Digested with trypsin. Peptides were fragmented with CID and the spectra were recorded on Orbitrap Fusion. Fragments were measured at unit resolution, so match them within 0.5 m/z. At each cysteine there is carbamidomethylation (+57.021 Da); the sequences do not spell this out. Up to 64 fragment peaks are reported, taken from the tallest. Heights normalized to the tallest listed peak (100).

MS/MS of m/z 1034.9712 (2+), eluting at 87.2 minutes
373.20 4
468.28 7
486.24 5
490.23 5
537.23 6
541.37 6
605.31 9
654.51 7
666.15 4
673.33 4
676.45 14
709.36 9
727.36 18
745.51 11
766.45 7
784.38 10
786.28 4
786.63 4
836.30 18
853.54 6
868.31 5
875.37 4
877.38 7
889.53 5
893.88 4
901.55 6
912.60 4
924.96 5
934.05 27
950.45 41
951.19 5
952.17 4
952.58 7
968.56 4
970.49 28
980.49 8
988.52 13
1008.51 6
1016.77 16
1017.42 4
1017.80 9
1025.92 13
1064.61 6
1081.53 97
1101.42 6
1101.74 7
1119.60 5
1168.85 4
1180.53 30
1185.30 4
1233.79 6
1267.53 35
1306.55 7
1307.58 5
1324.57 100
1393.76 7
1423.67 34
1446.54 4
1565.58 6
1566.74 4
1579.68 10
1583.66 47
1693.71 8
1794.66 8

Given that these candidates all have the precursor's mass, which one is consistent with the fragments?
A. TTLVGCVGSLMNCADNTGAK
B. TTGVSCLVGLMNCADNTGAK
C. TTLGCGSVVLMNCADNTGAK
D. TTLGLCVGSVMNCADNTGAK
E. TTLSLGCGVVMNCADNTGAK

Result: D, TTLGLCVGSVMNCADNTGAK.

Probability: 0.99
Peaks accounted for:
m/z 490.23: y5
m/z 605.31: y6
m/z 676.45: y7
m/z 836.30: y8
m/z 950.45: y9
m/z 1081.53: y10
m/z 541.37: y10(2+)
m/z 1180.53: y11
m/z 1267.53: y12
m/z 1324.57: y13
m/z 1423.67: y14
m/z 1583.66: y15
m/z 877.38: y17(2+)
m/z 934.05: y18(2+)
m/z 373.20: b4
m/z 486.24: b5
m/z 745.51: b7
m/z 889.53: b9
m/z 988.52: b10
m/z 1119.60: b11
m/z 1393.76: b13
m/z 1579.68: b15
m/z 1693.71: b16
m/z 1794.66: b17
m/z 1306.55: y13-H2O
m/z 1565.58: y15-H2O
m/z 924.96: y18-H2O(2+)
m/z 468.28: b5-H2O
m/z 727.36: b7-H2O
m/z 784.38: b8-H2O
m/z 970.49: b10-H2O
m/z 1025.92: parent-H2O(2+)